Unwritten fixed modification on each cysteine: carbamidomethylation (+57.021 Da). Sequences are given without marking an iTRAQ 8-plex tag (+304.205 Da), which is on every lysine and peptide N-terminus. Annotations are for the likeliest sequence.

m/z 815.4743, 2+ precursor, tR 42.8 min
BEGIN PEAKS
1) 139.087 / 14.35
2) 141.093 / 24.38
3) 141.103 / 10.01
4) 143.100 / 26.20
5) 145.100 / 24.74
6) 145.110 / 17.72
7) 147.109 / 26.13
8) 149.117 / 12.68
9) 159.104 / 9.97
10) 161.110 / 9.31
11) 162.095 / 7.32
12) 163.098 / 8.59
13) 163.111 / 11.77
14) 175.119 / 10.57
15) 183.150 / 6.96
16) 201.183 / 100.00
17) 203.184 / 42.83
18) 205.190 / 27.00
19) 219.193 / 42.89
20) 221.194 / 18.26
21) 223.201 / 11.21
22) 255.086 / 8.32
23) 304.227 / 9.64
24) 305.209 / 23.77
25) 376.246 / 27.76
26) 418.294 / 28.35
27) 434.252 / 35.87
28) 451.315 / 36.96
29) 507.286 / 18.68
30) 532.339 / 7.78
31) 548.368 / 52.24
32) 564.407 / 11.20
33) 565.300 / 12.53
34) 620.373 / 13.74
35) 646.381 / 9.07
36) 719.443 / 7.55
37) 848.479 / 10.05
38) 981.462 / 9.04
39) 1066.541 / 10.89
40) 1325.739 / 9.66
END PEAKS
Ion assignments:
y1 +K: 451.315
y2 +I: 564.407
b1 +I: 418.294
b2 +N: 532.339
b3 +N: 646.381
b7: 1066.541
cleaved tag: 305.209
Hits:
1. INNFSADIK	0.90
Mods: only the fixed ones
Formula: C59[13C]14H120N18[15N]2O21
Calculated mass: 1628.9347 Da
Precursor mass error: -0.4 ppm
Intensity explained: 16%
Protein: Plastin-3 (PLS3, P13797)
Protein's organism: Homo sapiens
Precursor neutral mass: 1628.934 Da

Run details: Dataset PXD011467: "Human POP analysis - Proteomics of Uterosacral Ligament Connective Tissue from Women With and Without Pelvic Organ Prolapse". Taxonomy: Homo sapiens. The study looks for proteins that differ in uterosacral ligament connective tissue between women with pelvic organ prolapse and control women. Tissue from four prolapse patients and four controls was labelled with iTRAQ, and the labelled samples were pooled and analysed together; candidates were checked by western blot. The digesting enzyme was trypsin. The spectra were recorded on Q Exactive.